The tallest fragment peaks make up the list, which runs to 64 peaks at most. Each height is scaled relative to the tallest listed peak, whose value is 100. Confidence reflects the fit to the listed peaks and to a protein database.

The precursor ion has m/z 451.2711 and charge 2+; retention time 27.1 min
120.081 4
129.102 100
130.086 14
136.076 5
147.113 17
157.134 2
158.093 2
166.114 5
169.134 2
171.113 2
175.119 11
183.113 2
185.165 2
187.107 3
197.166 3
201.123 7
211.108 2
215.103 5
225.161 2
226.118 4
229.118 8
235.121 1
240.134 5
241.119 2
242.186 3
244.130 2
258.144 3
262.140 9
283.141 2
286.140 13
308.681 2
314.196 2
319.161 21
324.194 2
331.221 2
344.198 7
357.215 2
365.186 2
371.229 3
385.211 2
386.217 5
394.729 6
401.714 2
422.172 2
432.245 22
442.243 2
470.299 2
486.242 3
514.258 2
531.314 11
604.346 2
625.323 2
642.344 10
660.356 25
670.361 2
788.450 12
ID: IKEVLGDK (confidence 0.99)
Mods: none; Chemical formula: C40H72N10O13; Mass error: -0.4 ppm; Share of listed intensity explained: 78%; Bonds covered: 7 of 7; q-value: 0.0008; Taxon: Treponema denticola; Neutral mass: 900.528 Da; Residues the ladder does not order: none
Explained peaks:
- y1-H2O, 129.102
- y1-NH3, 130.086
- y1, 147.113
- internal LG, 171.113
- internal EV-CO, 201.123
- internal EV-H2O, 211.108
- b2-NH3, 225.161
- internal EV, 229.118
- internal KE-H2O, 240.134
- b2, 242.186
- y2-H2O, 244.130
- internal KE, 258.144
- y2, 262.140
- internal LGD, 286.140
- y3, 319.161
- internal KEV, 357.215
- b3, 371.229
- internal VLGD, 385.211
- y7-NH3^2+, 386.217
- y7^2+, 394.729
- y4, 432.245
- b4, 470.299
- y5, 531.314
- y6-H2O, 642.344
- y6, 660.356
- y7, 788.450

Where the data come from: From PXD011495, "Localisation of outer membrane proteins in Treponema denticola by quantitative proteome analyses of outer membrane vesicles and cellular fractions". Species: Treponema denticola ATCC 35405. Sample conditions: strain: ATCC 35405. Proteins were proteolysed with trypsin. Measurements were performed with Q Exactive as the instrument.